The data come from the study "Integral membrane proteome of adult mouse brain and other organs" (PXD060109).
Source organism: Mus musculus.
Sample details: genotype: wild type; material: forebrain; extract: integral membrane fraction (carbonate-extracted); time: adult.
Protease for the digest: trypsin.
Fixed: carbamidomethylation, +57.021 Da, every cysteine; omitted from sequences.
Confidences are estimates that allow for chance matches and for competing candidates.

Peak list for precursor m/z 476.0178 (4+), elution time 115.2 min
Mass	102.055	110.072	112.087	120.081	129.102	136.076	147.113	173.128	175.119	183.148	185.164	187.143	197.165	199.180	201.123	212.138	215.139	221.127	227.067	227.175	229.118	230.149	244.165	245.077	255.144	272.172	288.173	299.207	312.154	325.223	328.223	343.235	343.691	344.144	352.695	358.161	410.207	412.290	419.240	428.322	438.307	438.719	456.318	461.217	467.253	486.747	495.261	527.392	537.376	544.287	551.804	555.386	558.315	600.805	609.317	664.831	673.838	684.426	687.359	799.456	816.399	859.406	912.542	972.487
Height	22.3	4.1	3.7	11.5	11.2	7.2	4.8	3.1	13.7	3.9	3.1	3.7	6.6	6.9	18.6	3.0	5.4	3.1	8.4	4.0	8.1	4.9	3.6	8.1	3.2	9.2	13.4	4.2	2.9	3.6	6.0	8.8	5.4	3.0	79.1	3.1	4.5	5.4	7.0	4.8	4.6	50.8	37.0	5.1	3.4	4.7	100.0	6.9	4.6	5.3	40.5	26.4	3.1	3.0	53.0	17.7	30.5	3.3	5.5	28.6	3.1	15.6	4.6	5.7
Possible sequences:
- KTLLVEDILGDERFPR (confident, 99%)
Modified residues: none | Elemental formula: C85H141N23O26 | Calculated mass: 1900.0418 Da | Error: +0.1 ppm | Explained intensity: 90% | Observed mass: 1900.042 Da | Order taken from the database: K1-T2
Matched peaks:
- Imm-E, 102.055
- Imm-R-NH3, 112.087
- Imm-F, 120.081
- y1, 175.119
- internal-TL-CO, 187.143
- internal-LL-CO, 199.180
- internal-VE-CO, 201.123
- b2-H2O, 212.138
- internal-TL, 215.139
- internal-ED-H2O, 227.067
- internal-LL, 227.175
- internal-VE, 229.118
- b2, 230.149
- internal-ED, 245.077
- y2-NH3, 255.144
- y2, 272.172
- y4^2, 288.173
- b3-H2O, 325.223
- internal-TLL, 328.223
- b3, 343.235
- y5-H2O^2, 343.691
- internal-VED, 344.144
- y5^2, 352.695
- internal-EDI, 358.161
- y6^2, 410.207
- y3, 419.240
- a4, 428.322
- b4-H2O, 438.307
- y7^2, 438.719
- b4, 456.318
- y8-NH3^2, 486.747
- y8^2, 495.261
- a5, 527.392
- b5-H2O, 537.376
- y9^2, 551.804
- b5, 555.386
- y4-NH3, 558.315
- y10-NH3^2, 600.805
- y10^2, 609.317
- y11-H2O^2, 664.831
- y11^2, 673.838
- b6, 684.426
- y5-NH3, 687.359
- b7, 799.456
- y7-NH3, 859.406
- b8, 912.542
- y8-NH3, 972.487